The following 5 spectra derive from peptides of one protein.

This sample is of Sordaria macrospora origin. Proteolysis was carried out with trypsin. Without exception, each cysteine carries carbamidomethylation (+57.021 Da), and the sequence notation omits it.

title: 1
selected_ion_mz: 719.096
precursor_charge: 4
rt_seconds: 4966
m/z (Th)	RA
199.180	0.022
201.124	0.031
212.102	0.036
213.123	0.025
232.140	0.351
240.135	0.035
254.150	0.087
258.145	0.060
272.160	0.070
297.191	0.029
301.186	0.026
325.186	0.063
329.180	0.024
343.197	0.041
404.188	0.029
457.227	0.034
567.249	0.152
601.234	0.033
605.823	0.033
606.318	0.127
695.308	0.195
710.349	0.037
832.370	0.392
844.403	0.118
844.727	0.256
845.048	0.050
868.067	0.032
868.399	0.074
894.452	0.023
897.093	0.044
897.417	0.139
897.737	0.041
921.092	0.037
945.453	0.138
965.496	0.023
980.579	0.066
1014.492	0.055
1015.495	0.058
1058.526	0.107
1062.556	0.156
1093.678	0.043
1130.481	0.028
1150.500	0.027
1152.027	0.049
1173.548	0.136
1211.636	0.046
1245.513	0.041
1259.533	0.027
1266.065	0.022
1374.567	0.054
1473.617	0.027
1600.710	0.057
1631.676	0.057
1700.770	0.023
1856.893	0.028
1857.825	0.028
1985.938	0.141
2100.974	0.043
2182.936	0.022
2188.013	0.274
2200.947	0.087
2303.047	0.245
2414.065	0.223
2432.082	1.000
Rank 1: LASAVEDSDEALREVDDILHQYGDGR - 99%
Peak assignments:
| m/z | ion |
|---|---|
| 232.14 | y2 |
| 240.14 | internal SAV-H2O |
| 254.15 | b3-H2O |
| 258.15 | internal SAV |
| 272.16 | b3 |
| 325.19 | b4-H2O |
| 329.18 | internal ASAV |
| 343.20 | b4 |
| 404.19 | y4 |
| 457.23 | internal DDIL |
| 567.25 | y5 |
| 695.31 | y6 |
| 832.37 | y7 |
| 844.40 | y22 3+ |
| 868.07 | y23 3+ |
| 868.40 | y23 3+ isotope |
| 897.09 | y24 3+ |
| 945.45 | y8 |
| 1058.53 | y9 |
| 1152.03 | y20 2+ |
| 1173.55 | y10 |
| 1266.07 | y22 2+ |
| 1700.77 | b16 |
| 1856.89 | y16 |
| 1985.94 | y17 |
| 2100.97 | y18 |
| 2188.01 | y19 |
| 2303.05 | y20 |
| 2414.07 | y21-H2O |
| 2432.08 | y21 |

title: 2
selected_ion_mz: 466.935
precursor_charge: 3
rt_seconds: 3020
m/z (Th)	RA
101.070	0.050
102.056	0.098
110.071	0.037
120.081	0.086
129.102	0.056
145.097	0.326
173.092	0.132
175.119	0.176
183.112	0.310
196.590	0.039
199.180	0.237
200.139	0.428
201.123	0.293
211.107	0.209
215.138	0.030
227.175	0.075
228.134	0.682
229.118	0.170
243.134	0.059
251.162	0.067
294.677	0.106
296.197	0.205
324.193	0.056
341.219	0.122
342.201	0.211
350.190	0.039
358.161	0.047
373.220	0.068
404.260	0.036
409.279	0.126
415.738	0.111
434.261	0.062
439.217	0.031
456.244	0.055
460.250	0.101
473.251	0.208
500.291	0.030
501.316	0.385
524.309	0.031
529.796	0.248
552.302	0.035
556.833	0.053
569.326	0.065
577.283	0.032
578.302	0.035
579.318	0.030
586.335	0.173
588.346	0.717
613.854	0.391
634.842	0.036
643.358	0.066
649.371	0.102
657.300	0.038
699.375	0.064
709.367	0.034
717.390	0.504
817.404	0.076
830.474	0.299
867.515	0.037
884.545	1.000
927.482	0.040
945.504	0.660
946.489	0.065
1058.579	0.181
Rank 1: LNLLDLESPTRK - 99%
Peak assignments:
| m/z | ion |
|---|---|
| 102.06 | immonium E |
| 129.10 | y1-H2O |
| 199.18 | internal LL-CO |
| 200.14 | a2 |
| 201.12 | internal LD-CO |
| 211.11 | b2-NH3 |
| 215.14 | internal LE-CO |
| 227.18 | internal LL |
| 228.13 | b2 |
| 229.12 | internal LD |
| 243.13 | internal LE |
| 251.16 | y4 2+ |
| 294.68 | y5 2+ |
| 324.19 | b3-NH3 |
| 341.22 | b3 |
| 342.20 | internal LLD |
| 350.19 | y6-H2O 2+ |
| 358.16 | internal DLE |
| 404.26 | y3 |
| 415.74 | y7 2+ |
| 456.24 | internal NLLD |
| 473.25 | y8 2+ |
| 501.32 | y4 |
| 529.80 | y9 2+ |
| 552.30 | b5-NH3 |
| 569.33 | b5 |
| 586.34 | y10 2+ |
| 588.35 | y5 |
| 634.84 | y11-NH3 2+ |
| 643.36 | y11 2+ |
| 699.38 | y6-H2O |
| 717.39 | y6 |
| 830.47 | y7 |
| 927.48 | y8-H2O |
| 945.50 | y8 |
| 1058.58 | y9 |

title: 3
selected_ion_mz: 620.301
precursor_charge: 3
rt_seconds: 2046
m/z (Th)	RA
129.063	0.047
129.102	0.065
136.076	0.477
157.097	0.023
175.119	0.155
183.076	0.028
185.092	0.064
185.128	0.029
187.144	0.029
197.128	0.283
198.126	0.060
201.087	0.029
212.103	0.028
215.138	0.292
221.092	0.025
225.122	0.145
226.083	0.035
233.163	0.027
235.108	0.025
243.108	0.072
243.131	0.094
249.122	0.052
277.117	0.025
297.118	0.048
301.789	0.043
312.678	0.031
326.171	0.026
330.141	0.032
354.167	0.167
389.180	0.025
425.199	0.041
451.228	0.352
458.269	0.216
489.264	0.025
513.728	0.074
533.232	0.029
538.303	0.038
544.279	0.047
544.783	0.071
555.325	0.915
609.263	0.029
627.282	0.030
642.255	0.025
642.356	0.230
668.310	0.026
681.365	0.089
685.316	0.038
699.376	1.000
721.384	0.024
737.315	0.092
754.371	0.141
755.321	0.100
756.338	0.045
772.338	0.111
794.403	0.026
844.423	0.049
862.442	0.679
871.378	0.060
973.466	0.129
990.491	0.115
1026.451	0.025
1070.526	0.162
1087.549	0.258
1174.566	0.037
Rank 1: EIEANQSPQYGSPPSVR - 99%
Peak assignments:
| m/z | ion |
|---|---|
| 136.08 | immonium Y |
| 157.10 | internal SP-CO |
| 175.12 | y1 |
| 183.08 | internal EA-H2O |
| 185.09 | internal SP |
| 201.09 | internal EA |
| 215.14 | a2 |
| 221.09 | internal YG |
| 225.12 | b2-H2O |
| 243.11 | internal NQ |
| 243.13 | b2 |
| 312.68 | y6-H2O 2+ |
| 330.14 | internal NQS |
| 354.17 | b3-H2O |
| 389.18 | internal PQY |
| 425.20 | b4-H2O |
| 458.27 | y4 |
| 533.23 | internal PQYGS |
| 538.30 | y5-NH3 |
| 544.28 | y10 2+ |
| 555.33 | y5 |
| 642.36 | y6 |
| 681.37 | y7-H2O |
| 685.32 | b6 |
| 699.38 | y7 |
| 755.32 | b7-NH3 |
| 772.34 | b7 |
| 844.42 | y8-H2O |
| 862.44 | y8 |
| 973.47 | y9-NH3 |
| 990.49 | y9 |
| 1070.53 | y10-NH3 |
| 1087.55 | y10 |
| 1174.57 | y11 |

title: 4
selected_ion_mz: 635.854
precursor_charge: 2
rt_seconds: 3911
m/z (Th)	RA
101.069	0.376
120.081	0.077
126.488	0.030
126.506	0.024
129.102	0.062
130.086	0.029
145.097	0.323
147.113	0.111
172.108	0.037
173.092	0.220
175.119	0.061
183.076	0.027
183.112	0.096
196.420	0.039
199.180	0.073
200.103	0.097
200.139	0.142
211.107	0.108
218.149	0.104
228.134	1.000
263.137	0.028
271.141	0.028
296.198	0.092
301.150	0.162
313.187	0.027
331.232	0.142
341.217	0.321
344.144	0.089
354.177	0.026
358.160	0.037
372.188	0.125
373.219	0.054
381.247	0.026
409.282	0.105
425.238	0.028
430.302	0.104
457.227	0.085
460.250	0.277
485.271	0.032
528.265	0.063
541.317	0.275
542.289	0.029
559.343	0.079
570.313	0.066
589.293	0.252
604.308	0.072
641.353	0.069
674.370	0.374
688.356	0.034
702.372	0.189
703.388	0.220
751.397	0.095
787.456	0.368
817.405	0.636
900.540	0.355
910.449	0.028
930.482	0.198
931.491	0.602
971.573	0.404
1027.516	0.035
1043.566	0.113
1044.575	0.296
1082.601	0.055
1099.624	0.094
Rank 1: LNLLDLESPTR - 99%
Peak assignments:
| m/z | ion |
|---|---|
| 175.12 | y1 |
| 200.14 | a2 |
| 211.11 | b2-NH3 |
| 228.13 | b2 |
| 341.22 | b3 |
| 358.16 | internal DLE |
| 373.22 | y3 |
| 460.25 | y4 |
| 589.29 | y5 |
| 702.37 | y6 |
| 817.41 | y7 |
| 930.48 | y8 |
| 1043.57 | y9 |
Probable co-eluting peptide: TAQALIDEVLAK (2+, m/z 636.36): y1 147.11, b2 173.09, y2 218.15, b3 301.15, y3 331.23, b4 372.19, y4 430.30, b5 485.27, y5 559.34, y6 674.37, y7 787.46, y8 900.54, y9 971.57

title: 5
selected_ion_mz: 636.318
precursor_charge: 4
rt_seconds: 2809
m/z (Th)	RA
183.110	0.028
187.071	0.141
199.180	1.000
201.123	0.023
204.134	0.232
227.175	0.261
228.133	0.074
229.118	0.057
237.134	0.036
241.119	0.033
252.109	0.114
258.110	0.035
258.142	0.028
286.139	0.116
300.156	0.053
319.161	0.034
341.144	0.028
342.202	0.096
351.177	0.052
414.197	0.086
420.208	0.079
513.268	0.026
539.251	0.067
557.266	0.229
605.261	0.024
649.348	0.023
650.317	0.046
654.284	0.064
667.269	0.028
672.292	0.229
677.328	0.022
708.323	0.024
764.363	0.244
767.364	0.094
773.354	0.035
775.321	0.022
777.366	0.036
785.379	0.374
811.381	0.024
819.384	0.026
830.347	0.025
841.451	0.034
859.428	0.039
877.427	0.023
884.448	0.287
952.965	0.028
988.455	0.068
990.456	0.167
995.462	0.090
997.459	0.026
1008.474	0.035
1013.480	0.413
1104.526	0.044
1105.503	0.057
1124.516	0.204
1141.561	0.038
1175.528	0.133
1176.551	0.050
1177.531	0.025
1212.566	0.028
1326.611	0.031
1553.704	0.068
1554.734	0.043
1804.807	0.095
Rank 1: LLDAVQVHNPENAQEVLDHTDGK - 99%
Peak assignments:
| m/z | ion |
|---|---|
| 187.07 | internal DA |
| 199.18 | a2 |
| 201.12 | internal LD-CO |
| 204.13 | y2 |
| 227.18 | b2 |
| 228.13 | internal VQ |
| 229.12 | internal LD |
| 237.13 | internal VH |
| 252.11 | internal HN |
| 258.11 | internal QE |
| 286.14 | internal DAV |
| 300.16 | internal LDA |
| 319.16 | y3 |
| 341.14 | internal NPE |
| 342.20 | b3 |
| 351.18 | internal VHN |
| 414.20 | internal DAVQ |
| 420.21 | y4 |
| 539.25 | y5-H2O |
| 557.27 | y5 |
| 654.28 | y6-H2O |
| 672.29 | y6 |
| 767.36 | y7-H2O |
| 785.38 | y7 |
| 884.45 | y8 |
| 1013.48 | y9 |
| 1124.52 | y10-NH3 |
| 1141.56 | y10 |
| 1326.61 | y12 |

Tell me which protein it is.
DUF8035 domain-containing protein (SMACR_07878, A0A8S8ZGK2).

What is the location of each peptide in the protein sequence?
LASAVEDSDEALREVDDILHQYGDGR (84-109), LNLLDLESPTR (120-130), LNLLDLESPTRK (120-131), LLDAVQVHNPENAQEVLDHTDGK (135-157), EIEANQSPQYGSPPSVR (220-236).

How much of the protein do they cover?
Residue count: 78 covered of 876 total (9%).